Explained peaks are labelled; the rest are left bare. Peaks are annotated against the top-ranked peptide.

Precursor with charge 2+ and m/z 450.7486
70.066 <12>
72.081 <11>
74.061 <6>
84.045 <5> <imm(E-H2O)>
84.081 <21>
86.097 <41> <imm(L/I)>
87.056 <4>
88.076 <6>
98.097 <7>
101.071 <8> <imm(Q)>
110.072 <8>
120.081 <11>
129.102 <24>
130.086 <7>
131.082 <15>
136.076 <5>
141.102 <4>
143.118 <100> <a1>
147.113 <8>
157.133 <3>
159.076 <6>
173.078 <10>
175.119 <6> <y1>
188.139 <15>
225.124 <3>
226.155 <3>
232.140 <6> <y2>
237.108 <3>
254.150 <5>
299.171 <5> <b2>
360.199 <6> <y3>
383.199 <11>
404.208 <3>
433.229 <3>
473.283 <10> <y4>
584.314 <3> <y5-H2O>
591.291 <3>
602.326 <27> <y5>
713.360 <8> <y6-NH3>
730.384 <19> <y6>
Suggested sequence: [+57.0215]-LQELQGR
Chance of being right: 85%
Not ruled out: none of these (15%)
Modifications: carbamidomethylation on the N-terminus | Formula: C37H65N13O13 | Bond coverage: 6 of 6 | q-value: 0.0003

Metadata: Runs compare knockout and wild-type samples across two acquisition batches. The later batch pairs liver and lung samples from individual knockout and wild-type animals; the earlier batch splits samples into H and L groups. Sample conditions: material: lung. Protease: trypsin. Fragmentation = HCD.